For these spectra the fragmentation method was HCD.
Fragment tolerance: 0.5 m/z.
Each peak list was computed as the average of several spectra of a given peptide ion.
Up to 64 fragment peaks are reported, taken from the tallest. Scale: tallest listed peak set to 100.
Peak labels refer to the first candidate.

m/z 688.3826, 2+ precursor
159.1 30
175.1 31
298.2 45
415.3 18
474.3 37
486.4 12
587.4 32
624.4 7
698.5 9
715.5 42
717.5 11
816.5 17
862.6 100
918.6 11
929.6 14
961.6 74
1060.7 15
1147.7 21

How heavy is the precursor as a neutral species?
The neutral mass is 1374.751 Da, from (m/z − 1.00728) × 2.

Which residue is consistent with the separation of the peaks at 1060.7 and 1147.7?
It works out to 87.0, which fits serine (S) (residue mass 87.0).

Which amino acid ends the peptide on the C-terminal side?
Residue: arginine (R).

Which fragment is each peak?
y1	175.1
y4	474.3
y5	587.4
y6	715.5
y7	862.6
y8	961.6
y9	1060.7
y10	1147.7
b4	415.3
y6-NH3	698.5
b3-H2O	298.2
a5	486.4

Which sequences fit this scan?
{"LDSVVFQLTPTR": "99%"}

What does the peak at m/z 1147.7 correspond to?
Ion: y10. m/z: 1147.7. Corresponds to the last 10 residues (SVVFQLTPTR), charge 1+.